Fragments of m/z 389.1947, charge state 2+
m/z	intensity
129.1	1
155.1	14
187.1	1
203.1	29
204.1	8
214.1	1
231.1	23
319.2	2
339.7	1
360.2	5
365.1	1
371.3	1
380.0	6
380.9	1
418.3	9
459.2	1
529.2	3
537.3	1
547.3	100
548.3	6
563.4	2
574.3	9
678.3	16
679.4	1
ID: VMEVDGK (0.99)
PTMs: none | Elemental formula: C32H56N8O12S | Mass error: +1.3 ppm | Share of listed intensity explained: 84% | Backbone bonds with an ion: 5 of 6 | Source protein: Glyceraldehyde-3-phosphate dehydrogenase (gapA, Q181T9) | Residues: 298-304 | Species: Clostridioides difficile | Measured neutral mass: 776.375 Da
Peak labels:
ion	m/z
y3+	319.2
y4+	418.3
y5+	547.3
y6+	678.3
b2+	231.1
b3+	360.2
b4+	459.2
b5+	574.3
y5-H2O+	529.2
a2+	203.1
y5+ isotope	548.3
y6+ isotope	679.4

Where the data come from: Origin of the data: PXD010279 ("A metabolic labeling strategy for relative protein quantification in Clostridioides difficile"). Sample from Clostridioides difficile 630. The sample: strain: 630Δerm; material: cells; extract: cytosolic protein fraction; medium: brain heart infusion (BHI) complex medium; time: late exponential phase; internal standard: 15N-labelled cells grown on 15N-CDCM. Cleaved with trypsin. Spectra were acquired by CID fragmentation; the instrument was LTQ Orbitrap Velos. Fragment m/z values are accurate only to about 0.5.